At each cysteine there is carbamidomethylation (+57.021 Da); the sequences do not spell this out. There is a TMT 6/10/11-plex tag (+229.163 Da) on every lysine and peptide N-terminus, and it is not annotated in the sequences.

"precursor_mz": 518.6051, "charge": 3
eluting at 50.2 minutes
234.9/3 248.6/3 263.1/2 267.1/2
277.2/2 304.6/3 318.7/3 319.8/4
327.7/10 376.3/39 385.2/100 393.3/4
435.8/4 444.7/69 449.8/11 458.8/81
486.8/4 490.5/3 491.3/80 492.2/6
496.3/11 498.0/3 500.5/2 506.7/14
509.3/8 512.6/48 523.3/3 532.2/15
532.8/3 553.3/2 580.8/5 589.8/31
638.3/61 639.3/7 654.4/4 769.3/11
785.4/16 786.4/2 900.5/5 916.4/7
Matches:
#1 EHGTDFFDK (confident, 99%)
Modified residues: only the fixed ones
Chemical formula: C65[13C]8H106N14[15N]2O21
Monoisotopic mass: 1552.7928 Da
Cleavages seen: 7 of 8
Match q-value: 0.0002
Protein match: BRISC complex subunit Abraxas 2 (ABRAXAS2, Q15018)
Location: 191-199
Organism: Homo sapiens
Observed mass: 1552.793 Da
Ions assigned:
* 376.3 = y1
* 491.3 = y2
* 638.3 = y3
* 319.8 = y3(2+)
* 785.4 = y4
* 393.3 = y4(2+)
* 900.5 = y5
* 496.3 = b2
* 248.6 = b2(2+)
* 553.3 = b3
* 277.2 = b3(2+)
* 654.4 = b4
* 327.7 = b4(2+)
* 769.3 = b5
* 385.2 = b5(2+)
* 916.4 = b6
* 458.8 = b6(2+)
* 532.2 = b7(2+)
* 589.8 = b8(2+)
* 318.7 = b4-H2O(2+)
* 449.8 = b6-H2O(2+)
* 523.3 = b7-H2O(2+)
* 580.8 = b8-H2O(2+)
* 512.6 = precursor-H2O(3+)
* 639.3 = y3 13C
* 786.4 = y4 13C

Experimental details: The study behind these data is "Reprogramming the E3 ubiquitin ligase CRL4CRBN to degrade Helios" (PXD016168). Sampled organism(s): Homo sapiens. Recorded for this sample: run type: fraction series; strain: Jurkat; material: cells; health: T-cell acute lymphoblastic leukemia cell line; time: 4 hours; tmt channels: vehicle (DMSO) x3, ALV1 1 µM, ALV2 1 µM; fraction: 5. Enzyme: trypsin. Spectra were acquired by CID fragmentation; the instrument was Orbitrap Fusion Lumos. Fragment masses are of low resolution, good to about 0.5 m/z.